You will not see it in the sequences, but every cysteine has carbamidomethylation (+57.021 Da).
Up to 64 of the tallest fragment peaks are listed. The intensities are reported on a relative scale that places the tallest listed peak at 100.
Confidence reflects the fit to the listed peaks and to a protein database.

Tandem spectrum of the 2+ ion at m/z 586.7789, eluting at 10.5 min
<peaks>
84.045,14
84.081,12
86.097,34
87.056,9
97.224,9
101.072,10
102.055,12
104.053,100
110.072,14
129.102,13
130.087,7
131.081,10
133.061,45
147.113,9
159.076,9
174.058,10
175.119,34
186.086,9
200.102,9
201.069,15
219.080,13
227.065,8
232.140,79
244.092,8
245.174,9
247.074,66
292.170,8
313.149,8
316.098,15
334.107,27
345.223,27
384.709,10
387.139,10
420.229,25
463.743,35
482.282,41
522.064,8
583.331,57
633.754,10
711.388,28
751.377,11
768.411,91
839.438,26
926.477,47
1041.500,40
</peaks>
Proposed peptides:
1. MDSAGQTHIGR (confidence 99%)
Calculated monoisotopic mass: 1171.5404 Da | Precursor mass error: +2.4 ppm | Share of listed intensity explained: 81% | Bonds covered: 10 of 10 | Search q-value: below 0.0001 | Source protein: Serine/threonine protein phosphatase (MXAN_1412, Q1DCF4) | Residues: 3-13 | Organism: Myxococcus xanthus | Neutral mass: 1171.543 Da | Order not fixed by the main ion series: none
Assigned peaks: imm Q-NH3 (84.045) | imm L/I (86.097) | imm Q (101.072) | imm M (104.053) | imm H (110.072) | int SA-CO (131.081) | int SA (159.076) | y1 (175.119) | int GQ (186.086) | a2 (219.080) | y2 (232.140) | b2 (247.074) | y5^2 (292.170) | b3-H2O (316.098) | b3 (334.107) | y3 (345.223) | y7^2 (384.709) | y8^2 (420.229) | y9^2 (463.743) | y4 (482.282) | y5 (583.331) | y6 (711.388) | y7-NH3 (751.377) | y7 (768.411) | y8 (839.438) | y9 (926.477) | y10 (1041.500)

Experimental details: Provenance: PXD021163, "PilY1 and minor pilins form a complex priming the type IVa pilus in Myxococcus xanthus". In terms of species, the sample is from Myxococcus xanthus DK 1622. Recorded for this sample: strain: DK1622 derivative. Peptides were generated by digestion with trypsin. Mass spectrometer used: Q Exactive.